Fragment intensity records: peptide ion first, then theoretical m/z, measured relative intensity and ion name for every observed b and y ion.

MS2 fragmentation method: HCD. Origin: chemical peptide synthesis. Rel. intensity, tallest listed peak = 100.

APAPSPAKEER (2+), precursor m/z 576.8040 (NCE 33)
169.10 58 b2
175.12 18 y1
240.13 35 b3
304.16 9 y2
365.20 32 y6(2+)
408.71 9 y7(2+)
424.22 4 b5
433.20 3 y3
457.24 100 y8(2+)
492.76 32 y9(2+)
541.29 50 y10(2+)
561.30 5 y4
729.39 33 y6
816.42 15 y7
913.47 90 y8
978.49 4 b10
984.51 43 y9

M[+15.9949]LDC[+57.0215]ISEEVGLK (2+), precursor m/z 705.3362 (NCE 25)
147.11 10 y1
260.20 4 y2
261.13 53 b2
317.22 27 y3
376.15 29 b3
416.29 12 y4
517.76 2 y9(2+)
536.18 20 b4
545.33 10 y5
575.28 2 y10(2+)
649.27 14 b5
674.37 12 y6
736.30 4 b6
761.40 98 y7
865.34 2 b7
874.49 33 y8
994.39 4 b8
1034.52 49 y9
1093.45 4 b9
1149.55 100 y10
1262.63 10 y11

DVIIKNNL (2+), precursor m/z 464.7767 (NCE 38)
132.10 21 y1
215.10 100 b2
246.14 11 y2
328.19 32 b3
360.19 26 y3
488.28 100 y4
601.37 47 y5
683.41 5 b6
714.45 11 y6

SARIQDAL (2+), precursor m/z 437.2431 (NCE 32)
132.10 34 y1
159.08 10 b2
203.14 7 y2
278.66 4 b5(2+)
315.18 12 b3
336.18 8 b6(2+)
428.26 7 b4
556.32 14 b5
671.35 100 b6
715.41 4 y6
742.38 24 b7

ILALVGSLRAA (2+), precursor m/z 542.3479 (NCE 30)
227.18 62 b2
298.21 67 b3
337.20 3 y7(2+)
411.30 12 b4
429.26 5 y9(2+)
430.28 2 y4
510.36 4 b5
517.31 7 y5
574.33 85 y6
673.40 68 y7
786.48 37 y8
857.52 100 y9
970.60 11 y10

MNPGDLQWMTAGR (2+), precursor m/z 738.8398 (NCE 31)
175.12 6 y1
232.14 6 y2
246.09 16 b2
303.18 6 y3
404.23 15 y4
535.27 24 y5
616.30 100 y11(2+)
628.28 2 b6
673.32 2 y12(2+)
721.35 48 y6
849.40 31 y7
962.49 20 y8
1077.51 13 y9
1134.54 22 y10
1231.59 54 y11
1345.63 2 y12

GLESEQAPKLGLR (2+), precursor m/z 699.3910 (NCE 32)
171.11 24 b2
175.12 10 y1
288.20 2 y2
300.16 10 b3
342.23 2 y6(2+)
345.22 17 y3
387.19 6 b4
441.78 6 y8(2+)
458.31 10 y4
506.30 7 y9(2+)
516.23 5 b5
549.82 35 y10(2+)
586.40 3 y5
614.34 32 y11(2+)
644.29 3 b6
670.88 5 y12(2+)
683.46 100 y6
715.33 8 b7
754.49 54 y7
882.55 41 y8
1011.59 20 y9
1053.56 3 b10
1098.63 31 y10
1223.66 1 b12
1227.67 12 y11

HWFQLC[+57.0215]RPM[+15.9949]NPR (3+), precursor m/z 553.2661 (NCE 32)
175.12 6 y1
272.17 7 y2
324.15 53 b2
386.21 4 y3
471.21 4 b3
473.72 3 y7(2+)
514.75 3 b7(2+)
530.26 4 y8(2+)
594.29 15 y9(2+)
599.27 3 b4
630.30 8 y5
667.83 100 y10(2+)
693.81 3 b10(2+)
712.36 4 b5
760.87 82 y11(2+)

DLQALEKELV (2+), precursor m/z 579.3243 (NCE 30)
118.09 69 y1
229.12 69 b2
231.17 42 y2
357.18 72 b3
360.21 3 y3
365.72 3 y6(2+)
399.72 9 b7(2+)
428.21 60 b4
464.24 24 b8(2+)
465.27 20 y8(2+)
488.31 32 y4
520.78 3 b9(2+)
521.81 1 y9(2+)
541.30 23 b5
617.35 43 y5
670.34 22 b6
730.43 40 y6
798.44 9 b7
801.47 67 y7
927.48 100 b8
929.53 16 y8
1040.56 35 b9